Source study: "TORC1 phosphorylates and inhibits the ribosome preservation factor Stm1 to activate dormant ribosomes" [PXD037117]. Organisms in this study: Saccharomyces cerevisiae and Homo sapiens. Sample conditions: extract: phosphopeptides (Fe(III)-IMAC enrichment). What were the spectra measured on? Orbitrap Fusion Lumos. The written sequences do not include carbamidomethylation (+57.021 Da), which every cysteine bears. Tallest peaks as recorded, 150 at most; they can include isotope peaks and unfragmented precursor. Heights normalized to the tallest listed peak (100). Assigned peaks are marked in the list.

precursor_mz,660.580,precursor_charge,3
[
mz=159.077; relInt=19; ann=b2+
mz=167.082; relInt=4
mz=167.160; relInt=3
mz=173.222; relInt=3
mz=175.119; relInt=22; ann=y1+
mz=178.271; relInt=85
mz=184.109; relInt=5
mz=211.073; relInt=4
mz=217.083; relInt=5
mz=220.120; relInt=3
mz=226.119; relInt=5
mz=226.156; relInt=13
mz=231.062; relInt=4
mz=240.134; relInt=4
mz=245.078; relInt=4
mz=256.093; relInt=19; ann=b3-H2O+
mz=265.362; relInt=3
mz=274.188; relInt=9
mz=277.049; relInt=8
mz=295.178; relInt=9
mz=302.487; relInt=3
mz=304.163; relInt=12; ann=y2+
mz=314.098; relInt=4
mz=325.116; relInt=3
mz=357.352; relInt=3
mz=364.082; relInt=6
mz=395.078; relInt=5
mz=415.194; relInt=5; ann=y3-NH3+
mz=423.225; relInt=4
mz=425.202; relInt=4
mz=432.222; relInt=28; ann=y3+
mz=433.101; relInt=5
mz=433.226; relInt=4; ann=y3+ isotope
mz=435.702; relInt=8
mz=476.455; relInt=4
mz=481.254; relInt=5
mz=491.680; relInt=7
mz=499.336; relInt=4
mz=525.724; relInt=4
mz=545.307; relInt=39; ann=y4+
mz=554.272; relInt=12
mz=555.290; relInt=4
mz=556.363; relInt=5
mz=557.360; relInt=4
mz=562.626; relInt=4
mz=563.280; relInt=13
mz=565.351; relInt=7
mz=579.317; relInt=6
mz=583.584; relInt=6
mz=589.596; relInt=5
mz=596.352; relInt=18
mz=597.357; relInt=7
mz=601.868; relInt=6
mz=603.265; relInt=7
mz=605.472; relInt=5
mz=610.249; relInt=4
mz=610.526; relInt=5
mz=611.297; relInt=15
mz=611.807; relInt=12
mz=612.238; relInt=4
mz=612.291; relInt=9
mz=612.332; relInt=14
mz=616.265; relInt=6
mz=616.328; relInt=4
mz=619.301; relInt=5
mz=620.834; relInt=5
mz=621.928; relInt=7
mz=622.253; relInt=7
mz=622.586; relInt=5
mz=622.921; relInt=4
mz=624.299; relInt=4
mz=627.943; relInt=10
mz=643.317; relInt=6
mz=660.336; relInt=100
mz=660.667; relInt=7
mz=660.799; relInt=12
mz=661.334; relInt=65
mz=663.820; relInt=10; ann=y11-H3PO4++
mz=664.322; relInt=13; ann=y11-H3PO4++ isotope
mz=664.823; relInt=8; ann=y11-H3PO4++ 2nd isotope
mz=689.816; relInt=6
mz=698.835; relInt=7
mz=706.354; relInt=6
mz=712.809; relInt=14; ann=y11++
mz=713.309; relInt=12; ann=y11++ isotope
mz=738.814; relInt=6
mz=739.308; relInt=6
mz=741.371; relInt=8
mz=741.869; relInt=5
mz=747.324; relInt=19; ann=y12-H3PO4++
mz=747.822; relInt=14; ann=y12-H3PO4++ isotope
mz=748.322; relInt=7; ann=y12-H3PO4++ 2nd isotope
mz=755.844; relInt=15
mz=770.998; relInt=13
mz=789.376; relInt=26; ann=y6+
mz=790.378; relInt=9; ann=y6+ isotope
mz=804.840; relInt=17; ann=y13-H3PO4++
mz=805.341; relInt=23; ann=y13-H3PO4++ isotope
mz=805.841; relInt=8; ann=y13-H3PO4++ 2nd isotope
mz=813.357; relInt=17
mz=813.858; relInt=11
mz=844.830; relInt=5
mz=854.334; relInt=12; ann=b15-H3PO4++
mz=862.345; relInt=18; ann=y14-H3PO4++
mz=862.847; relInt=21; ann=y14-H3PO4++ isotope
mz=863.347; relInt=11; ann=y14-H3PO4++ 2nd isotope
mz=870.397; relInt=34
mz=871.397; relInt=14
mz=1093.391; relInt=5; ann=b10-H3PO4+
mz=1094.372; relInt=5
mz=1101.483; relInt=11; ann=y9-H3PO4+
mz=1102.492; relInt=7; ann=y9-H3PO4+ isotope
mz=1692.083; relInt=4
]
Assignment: GTDDS[Phospho]PKDS[Phospho]QEDLQER - 99%
Chemical formula: C71H116N22O40P2
Matched intensity: 33%
Backbone bonds with an ion: 7 of 15
Measured neutral mass: 1978.718 Da
Stretches of unproven order: G1-T2, D3-S5, P6-Q10, E11-D12